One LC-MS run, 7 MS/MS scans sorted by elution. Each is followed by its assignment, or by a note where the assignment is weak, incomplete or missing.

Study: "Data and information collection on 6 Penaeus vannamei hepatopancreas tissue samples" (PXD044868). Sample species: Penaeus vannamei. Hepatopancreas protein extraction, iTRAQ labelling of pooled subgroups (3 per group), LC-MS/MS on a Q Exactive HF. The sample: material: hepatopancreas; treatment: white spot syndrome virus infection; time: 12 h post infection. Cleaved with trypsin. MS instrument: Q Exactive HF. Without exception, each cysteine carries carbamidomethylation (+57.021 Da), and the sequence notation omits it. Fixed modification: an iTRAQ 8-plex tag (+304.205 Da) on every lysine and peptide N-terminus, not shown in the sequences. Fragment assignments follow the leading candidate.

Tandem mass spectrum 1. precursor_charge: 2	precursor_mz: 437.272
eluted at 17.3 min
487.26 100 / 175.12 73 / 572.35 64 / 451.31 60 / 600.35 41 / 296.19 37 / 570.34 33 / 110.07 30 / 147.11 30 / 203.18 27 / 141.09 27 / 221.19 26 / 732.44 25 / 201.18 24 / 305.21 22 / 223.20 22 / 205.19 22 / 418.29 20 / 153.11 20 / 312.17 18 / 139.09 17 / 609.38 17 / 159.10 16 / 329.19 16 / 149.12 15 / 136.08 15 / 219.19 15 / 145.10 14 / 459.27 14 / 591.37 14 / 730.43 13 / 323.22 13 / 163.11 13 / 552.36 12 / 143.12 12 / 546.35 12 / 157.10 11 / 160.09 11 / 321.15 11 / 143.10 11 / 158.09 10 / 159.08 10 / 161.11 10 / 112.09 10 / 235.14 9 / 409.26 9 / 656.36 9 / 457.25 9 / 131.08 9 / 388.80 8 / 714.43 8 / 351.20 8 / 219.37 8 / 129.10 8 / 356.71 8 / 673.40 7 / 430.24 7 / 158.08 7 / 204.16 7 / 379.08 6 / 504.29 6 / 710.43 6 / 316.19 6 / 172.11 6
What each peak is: no ion series assigned
Interpretation: unidentified

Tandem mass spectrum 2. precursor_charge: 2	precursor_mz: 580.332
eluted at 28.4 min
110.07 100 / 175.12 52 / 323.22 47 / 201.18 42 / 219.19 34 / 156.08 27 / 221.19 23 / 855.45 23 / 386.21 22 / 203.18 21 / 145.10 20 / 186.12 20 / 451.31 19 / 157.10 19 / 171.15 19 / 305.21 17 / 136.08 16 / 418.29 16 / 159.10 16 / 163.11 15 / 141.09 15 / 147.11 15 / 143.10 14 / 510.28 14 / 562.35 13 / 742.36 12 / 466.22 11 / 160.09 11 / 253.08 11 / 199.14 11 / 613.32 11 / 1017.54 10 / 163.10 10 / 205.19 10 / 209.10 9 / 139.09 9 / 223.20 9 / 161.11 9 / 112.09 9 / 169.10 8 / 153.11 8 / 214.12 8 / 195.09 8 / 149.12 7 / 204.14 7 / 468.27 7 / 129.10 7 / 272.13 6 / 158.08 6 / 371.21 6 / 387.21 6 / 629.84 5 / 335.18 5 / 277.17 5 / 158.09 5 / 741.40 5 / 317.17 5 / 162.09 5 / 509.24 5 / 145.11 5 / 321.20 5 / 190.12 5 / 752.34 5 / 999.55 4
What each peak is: imm(H) (110.07), y1 (175.12), cleaved tag (305.21), b1 (418.29), y6 (742.36), y5 (613.32), imm(R-NH3) (112.09), b4^2 (371.21), y1-NH3 (158.09), b4 (741.40)
Interpretation: IEGHLMR (0.65)

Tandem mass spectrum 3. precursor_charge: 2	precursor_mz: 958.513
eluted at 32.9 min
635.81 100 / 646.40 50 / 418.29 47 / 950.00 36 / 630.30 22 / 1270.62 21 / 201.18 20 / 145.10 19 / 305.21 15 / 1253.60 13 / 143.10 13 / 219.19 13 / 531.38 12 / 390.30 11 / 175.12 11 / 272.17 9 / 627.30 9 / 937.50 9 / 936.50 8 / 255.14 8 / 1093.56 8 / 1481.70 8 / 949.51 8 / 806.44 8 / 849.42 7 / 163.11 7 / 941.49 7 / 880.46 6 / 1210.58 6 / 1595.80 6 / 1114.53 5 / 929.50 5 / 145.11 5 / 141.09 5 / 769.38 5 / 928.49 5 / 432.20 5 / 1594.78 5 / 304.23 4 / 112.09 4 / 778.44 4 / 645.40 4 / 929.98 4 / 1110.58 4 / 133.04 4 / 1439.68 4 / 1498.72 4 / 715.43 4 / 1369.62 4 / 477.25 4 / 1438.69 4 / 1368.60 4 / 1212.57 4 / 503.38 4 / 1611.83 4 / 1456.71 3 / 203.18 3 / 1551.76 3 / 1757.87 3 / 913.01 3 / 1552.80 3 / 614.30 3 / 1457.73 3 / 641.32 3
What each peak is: y10^2 (635.81), b3 (646.40), b1 (418.29), parent-NH3^2 (950.00), y5 (630.30), y10 (1270.62), cleaved tag (305.21), y10-NH3 (1253.60), b2 (531.38), a1 (390.30), y1 (175.12), y2 (272.17), y10-NH3^2 (627.30), y2-NH3 (255.14), y9-NH3 (1093.56), y12-NH3 (1481.70), parent-H2O^2 (949.51), b4 (806.44), y6-NH3 (769.38), y3 (432.20), imm(R-NH3) (112.09), a4 (778.44), y9 (1110.58), imm(C(cam)) (133.04), y12 (1498.72), y11-NH3 (1368.60), a2 (503.38)
Interpretation: ILDCPQVRPTCPR (0.98)
Intensity explained: 66%

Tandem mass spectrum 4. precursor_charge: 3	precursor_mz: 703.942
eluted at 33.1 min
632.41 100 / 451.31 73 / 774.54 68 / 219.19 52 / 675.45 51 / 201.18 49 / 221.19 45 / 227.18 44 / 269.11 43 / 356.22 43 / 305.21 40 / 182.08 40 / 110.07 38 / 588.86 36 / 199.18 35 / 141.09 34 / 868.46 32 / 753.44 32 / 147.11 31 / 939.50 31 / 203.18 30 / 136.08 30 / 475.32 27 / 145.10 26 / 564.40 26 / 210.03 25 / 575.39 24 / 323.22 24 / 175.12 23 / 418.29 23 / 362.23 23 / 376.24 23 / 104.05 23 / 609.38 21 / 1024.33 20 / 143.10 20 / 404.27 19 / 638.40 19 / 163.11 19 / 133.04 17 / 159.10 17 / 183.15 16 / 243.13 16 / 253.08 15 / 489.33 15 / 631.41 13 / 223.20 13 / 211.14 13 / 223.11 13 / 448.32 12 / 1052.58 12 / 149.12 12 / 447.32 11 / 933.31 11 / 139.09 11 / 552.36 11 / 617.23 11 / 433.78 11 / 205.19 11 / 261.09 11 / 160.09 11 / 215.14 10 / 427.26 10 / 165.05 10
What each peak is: no ion series assigned
Interpretation: no confident match

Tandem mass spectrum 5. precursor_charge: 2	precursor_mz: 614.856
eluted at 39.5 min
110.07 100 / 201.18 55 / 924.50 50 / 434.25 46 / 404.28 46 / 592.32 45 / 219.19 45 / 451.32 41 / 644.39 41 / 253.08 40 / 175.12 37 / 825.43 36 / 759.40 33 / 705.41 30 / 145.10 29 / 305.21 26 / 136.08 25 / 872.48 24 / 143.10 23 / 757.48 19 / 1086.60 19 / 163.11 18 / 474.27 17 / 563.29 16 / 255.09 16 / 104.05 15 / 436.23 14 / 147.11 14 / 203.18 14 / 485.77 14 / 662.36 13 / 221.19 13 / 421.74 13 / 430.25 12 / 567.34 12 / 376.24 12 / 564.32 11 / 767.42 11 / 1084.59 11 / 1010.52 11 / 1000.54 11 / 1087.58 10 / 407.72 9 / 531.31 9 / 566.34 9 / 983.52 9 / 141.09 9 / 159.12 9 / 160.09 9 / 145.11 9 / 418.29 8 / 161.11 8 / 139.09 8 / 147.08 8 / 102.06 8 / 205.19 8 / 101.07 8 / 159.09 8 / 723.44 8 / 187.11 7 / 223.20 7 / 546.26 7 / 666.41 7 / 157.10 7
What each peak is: b1 (404.28), y1 (175.12), y7 (825.43), imm(Y) (136.08), y5 (563.29), y6 (662.36), b2 (567.34), b4 (723.44), y5-NH3 (546.26), b3 (666.41)
Interpretation: VYVGPFSR (0.75)

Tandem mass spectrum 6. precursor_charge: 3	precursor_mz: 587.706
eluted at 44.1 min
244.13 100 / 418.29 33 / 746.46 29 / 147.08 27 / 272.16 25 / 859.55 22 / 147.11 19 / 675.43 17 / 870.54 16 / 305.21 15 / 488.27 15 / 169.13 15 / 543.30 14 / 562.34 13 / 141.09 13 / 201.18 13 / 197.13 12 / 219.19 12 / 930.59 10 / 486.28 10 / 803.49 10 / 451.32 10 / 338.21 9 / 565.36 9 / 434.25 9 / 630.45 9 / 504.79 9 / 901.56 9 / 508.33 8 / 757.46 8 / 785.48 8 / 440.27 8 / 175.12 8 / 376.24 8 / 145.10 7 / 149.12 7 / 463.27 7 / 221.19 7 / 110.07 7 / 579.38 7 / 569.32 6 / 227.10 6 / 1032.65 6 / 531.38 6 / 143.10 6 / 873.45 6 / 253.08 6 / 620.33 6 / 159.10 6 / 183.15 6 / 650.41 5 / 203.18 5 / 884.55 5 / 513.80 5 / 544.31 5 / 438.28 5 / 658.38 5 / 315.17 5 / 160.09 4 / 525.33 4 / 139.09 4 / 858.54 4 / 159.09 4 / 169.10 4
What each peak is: b1 (418.29), y5-NH3 (746.46), y3-NH3 (562.34), y1 (451.32), b3 (630.45), b6 (901.56), y2 (508.33), y3 (579.38), b2 (531.38), y4 (650.41)
Interpretation: IIVVDGPIAAGK (0.95)
Intensity explained: 18%

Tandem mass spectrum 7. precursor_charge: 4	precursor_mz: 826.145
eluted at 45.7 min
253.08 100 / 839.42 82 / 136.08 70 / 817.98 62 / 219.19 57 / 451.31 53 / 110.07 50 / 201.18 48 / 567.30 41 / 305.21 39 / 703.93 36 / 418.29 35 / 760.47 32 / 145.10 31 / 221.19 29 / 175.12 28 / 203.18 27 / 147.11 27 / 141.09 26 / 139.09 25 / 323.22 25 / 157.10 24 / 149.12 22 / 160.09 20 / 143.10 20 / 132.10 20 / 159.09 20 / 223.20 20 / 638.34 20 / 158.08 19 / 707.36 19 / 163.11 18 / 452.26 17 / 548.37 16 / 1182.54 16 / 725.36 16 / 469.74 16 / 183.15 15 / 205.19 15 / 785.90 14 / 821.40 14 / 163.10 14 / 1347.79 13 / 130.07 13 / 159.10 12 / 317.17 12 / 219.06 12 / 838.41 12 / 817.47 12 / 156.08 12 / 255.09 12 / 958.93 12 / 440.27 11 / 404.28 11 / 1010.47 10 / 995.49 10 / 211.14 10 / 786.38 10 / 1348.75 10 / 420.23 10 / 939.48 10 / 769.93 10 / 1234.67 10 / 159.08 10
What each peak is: no ion series assigned
Interpretation: not identified